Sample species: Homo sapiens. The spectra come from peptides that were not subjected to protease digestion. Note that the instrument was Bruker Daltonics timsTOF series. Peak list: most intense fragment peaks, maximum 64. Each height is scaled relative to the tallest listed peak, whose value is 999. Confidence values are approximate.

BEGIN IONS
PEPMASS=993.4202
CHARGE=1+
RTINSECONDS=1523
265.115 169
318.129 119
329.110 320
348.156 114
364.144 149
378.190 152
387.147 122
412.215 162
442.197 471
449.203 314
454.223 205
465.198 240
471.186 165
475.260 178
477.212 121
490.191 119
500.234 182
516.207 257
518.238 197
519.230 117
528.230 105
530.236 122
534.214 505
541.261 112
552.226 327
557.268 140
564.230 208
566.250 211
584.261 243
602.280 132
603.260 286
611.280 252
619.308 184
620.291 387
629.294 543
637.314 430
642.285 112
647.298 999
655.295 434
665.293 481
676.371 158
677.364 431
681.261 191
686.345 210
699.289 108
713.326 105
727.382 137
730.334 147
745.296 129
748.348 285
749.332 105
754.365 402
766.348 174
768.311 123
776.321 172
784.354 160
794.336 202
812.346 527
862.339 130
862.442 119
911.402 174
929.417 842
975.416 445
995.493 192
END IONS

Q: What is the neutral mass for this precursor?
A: The m/z less the proton mass (1.00728), all multiplied by 1, is 992.413 Da.

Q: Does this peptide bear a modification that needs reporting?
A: Yes, the following: oxidation on M7.

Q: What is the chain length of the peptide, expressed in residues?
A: Residues: 8.

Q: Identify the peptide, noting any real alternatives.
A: FTDTSLM[Oxidation]Y
ID confidence: 0.99

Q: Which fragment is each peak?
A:
| m/z | ion |
|---|---|
| 647.30 | b6-H2O |
| 929.42 | p-CH4SO |
| 812.35 | b7 |
| 534.21 | b5-H2O |
| 665.29 | b6 |
| 442.20 | y3 |
| 975.42 | p-H2O |
| 637.31 | a6 |
| 552.23 | b5 |
| 329.11 | y2 |
| 449.20 | internal-TSLM[Oxidation] |
| 748.35 | b7-CH4SO |
| 465.20 | b4 |
| 794.34 | b7-H2O |
| 265.12 | y2-CH4SO |
| 784.35 | a7 |
| 364.14 | b3 |
| 745.30 | y6 |
| 318.13 | internal-TDT |
| 348.16 | internal-SLM[Oxidation] |

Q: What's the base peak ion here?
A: Peak m/z 647.298 -> b6-H2O: the first 6 residues (FTDTSL), charge 1+ after loss of water.